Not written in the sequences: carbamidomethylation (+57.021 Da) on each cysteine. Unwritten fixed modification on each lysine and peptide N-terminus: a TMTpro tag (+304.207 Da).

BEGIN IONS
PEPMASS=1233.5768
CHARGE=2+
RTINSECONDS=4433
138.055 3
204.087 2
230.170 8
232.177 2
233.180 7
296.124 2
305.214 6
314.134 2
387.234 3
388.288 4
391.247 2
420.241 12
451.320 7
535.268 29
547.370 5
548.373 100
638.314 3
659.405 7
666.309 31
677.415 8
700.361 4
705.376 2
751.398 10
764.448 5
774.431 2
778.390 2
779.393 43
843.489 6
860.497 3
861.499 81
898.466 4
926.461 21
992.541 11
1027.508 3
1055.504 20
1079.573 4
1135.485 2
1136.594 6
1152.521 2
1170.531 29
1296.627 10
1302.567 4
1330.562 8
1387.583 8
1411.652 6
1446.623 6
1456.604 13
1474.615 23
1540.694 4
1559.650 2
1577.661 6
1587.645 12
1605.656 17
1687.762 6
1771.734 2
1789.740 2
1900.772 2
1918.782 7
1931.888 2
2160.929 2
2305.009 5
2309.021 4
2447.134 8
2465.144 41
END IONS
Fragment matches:
451.320  y1
548.373  y2
677.415  y3
764.448  y4
861.499  y5
992.541  y6
1079.573  y7
1136.594  y8
1296.627  y9
1411.652  y10
1540.694  y11
1687.762  y12
1931.888  y14
420.241  b1
535.268  b2
666.309  b3
779.393  b4
926.461  b5
1055.504  b6
1170.531  b7
1330.562  b8
1387.583  b9
1474.615  b10
1605.656  b11
1789.740  b13
1918.782  b14
659.405  y3-H2O
843.489  y5-H2O
1152.521  b7-H2O
1456.604  b10-H2O
1587.645  b11-H2O
1771.734  b13-H2O
1900.772  b14-H2O
638.314  a3
751.398  a4
898.466  a5
1027.508  a6
1302.567  a8
1446.623  a10
1577.661  a11
296.124  internal PSE-H2O
314.134  internal PSE
305.214  intact tag
Candidate peptides:
1. DDMIFEDCGSMPSEPK - 99%
PTMs: only the fixed ones
Cleavages seen: 15 of 15
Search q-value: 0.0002
Protein: Sodium/potassium-transporting ATPase subunit beta-1 (Atp1b1, P07340)
Residues: 119-134
Organism: Rattus norvegicus
Residues the ladder does not order: none

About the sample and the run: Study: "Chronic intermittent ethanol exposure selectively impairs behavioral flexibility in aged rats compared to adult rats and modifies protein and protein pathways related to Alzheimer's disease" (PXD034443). Sample from Rattus norvegicus. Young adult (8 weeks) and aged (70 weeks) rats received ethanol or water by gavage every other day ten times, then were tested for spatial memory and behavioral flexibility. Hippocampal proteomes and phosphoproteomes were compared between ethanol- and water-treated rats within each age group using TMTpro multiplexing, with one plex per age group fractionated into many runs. Experimental condition: material: hippocampus; time: aged (70 weeks old at start); tmt mix: ethanol gavage and water gavage rats; fraction: 12. The sample was digested using trypsin. Instrument for these spectra: Q Exactive HF.